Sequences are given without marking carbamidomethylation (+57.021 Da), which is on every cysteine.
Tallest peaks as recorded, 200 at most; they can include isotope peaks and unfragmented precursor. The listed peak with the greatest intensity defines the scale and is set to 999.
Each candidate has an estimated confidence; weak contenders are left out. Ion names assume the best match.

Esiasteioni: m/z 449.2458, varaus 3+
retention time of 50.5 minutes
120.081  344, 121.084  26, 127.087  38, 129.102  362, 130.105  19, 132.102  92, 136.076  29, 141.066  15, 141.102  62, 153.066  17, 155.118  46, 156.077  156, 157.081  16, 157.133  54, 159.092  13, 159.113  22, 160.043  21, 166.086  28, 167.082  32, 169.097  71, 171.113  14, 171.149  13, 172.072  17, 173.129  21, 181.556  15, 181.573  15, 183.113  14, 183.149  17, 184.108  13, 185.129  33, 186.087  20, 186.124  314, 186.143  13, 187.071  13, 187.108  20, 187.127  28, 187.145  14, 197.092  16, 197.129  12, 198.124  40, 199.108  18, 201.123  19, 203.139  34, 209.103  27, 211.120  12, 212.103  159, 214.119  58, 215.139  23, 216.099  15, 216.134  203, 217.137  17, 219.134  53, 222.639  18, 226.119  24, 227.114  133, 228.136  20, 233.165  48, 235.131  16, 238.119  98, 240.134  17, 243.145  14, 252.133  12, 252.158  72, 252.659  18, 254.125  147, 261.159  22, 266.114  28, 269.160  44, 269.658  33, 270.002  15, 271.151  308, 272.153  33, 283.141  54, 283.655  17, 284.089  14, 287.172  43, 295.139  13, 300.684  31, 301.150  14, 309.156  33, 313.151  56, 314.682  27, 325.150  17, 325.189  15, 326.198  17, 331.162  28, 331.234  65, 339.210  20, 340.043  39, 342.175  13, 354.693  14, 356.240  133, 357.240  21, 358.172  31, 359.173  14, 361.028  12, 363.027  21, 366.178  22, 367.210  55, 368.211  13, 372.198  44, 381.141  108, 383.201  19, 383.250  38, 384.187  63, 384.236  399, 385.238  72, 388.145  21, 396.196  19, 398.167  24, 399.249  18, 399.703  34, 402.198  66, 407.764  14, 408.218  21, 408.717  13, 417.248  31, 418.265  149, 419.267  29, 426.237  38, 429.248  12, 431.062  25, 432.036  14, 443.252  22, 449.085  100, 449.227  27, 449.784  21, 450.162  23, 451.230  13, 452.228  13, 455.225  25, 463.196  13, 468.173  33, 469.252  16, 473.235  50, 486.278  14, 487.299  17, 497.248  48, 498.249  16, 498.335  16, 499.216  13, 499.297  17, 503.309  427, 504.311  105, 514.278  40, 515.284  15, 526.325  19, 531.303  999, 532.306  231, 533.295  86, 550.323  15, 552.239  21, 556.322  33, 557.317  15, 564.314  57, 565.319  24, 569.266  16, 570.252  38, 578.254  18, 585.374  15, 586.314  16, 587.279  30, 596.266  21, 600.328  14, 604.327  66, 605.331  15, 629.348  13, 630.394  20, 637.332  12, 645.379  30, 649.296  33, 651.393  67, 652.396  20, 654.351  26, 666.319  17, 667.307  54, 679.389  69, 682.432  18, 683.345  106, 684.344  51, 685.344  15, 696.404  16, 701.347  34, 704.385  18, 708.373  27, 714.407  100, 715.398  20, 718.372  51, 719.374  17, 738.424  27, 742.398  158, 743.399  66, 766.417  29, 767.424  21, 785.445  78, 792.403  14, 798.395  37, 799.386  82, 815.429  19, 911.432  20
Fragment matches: 132.102 = y1+ +L, 203.139 = y2+ +A, 331.234 = y3+ +K, 418.265 = y4+ +S, 533.295 = y5+ +D, 604.327 = y6+ +A, 718.372 = y7+ +N, 815.429 = y8+ +P, 408.218 = y8++, 271.151 = b2+ +NR, 384.236 = b3+ +L, 531.303 = b4+ +F, 314.682 = b5++ +P, 742.398 = b6+ +N, 185.129 = y2-H2O+, 201.123 = y4-NH3++, 586.314 = y6-H2O+, 701.347 = y7-NH3+, 798.395 = y8-NH3+, 399.703 = y8-NH3++, 473.235 = y9-NH3++, 254.125 = b2-NH3+, 367.210 = b3-NH3+, 184.108 = b3-NH3++, 514.278 = b4-NH3+, 911.432 = b8-NH3+, 356.240 = a3+, 503.309 = a4+, 714.407 = a6+, 186.087 = int NA, 187.071 = int AD, 198.124 = int SK-H2O, 212.103 = int PN, 216.134 = int SK, 233.165 = int LF-CO, 261.159 = int LF, 269.160 = int SKA-H2O, 283.141 = int PNA, 287.172 = int SKA, 313.151 = int DSK-H2O, 331.162 = int DSK, 359.173 = int FPN, 388.145 = int NADS, 398.167 = int PNAD, 402.198 = int ADSK, 120.081 = F immonium, 121.084 = F immonium isotope, 217.137 = int SK isotope, 272.153 = b2+ isotope, 357.240 = a3+ isotope, 368.211 = b3-NH3+ isotope, 385.238 = b3+ isotope, 408.717 = y8++ isotope, 419.267 = y4+ isotope, 504.311 = a4+ isotope, 515.284 = b4-NH3+ isotope, 532.306 = b4+ isotope, 605.331 = y6+ isotope, 719.374 = y7+ isotope, 743.399 = b6+ isotope
What it could be:
* NRLFPNADSKAL, 0.99
PTMs: none
Calculated monoisotopic mass: 1344.7150 Da
Matched intensity: 54%
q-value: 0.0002
Protein match: Mitogen-activated protein kinase 1 (MAPK1, P28482)
Residues: 276-287
Precursor neutral mass: 1344.716 Da
Residues the ladder does not order: N1-R2

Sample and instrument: Sampled organism(s): Homo sapiens. Peptides were generated by digestion with chymotrypsin. Tandem mass spectra were obtained on Orbitrap Eclipse by means of HCD fragmentation.